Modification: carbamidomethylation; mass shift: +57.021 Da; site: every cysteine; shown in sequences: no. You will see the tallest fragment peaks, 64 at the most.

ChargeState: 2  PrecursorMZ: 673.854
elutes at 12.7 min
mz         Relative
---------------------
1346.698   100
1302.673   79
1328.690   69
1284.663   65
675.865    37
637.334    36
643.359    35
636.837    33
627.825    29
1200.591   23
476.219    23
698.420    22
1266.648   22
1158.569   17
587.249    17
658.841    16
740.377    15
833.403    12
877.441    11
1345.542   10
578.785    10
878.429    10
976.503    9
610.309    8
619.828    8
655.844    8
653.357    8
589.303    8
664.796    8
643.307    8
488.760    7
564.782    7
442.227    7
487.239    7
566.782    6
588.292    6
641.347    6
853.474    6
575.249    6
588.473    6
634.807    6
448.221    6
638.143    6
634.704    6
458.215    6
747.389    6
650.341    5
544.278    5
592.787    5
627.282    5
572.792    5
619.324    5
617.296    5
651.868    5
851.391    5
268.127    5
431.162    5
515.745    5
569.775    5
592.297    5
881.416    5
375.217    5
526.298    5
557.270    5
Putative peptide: unidentified
Precursor neutral mass: 1345.693 Da

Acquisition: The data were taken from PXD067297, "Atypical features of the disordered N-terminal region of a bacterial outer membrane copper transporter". Species: Caulobacter vibrioides NA1000. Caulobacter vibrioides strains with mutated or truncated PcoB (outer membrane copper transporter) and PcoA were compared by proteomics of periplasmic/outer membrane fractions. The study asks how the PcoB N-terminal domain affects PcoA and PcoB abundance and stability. Protein digestion was performed with trypsin. Spectrometer: timsTOF Pro.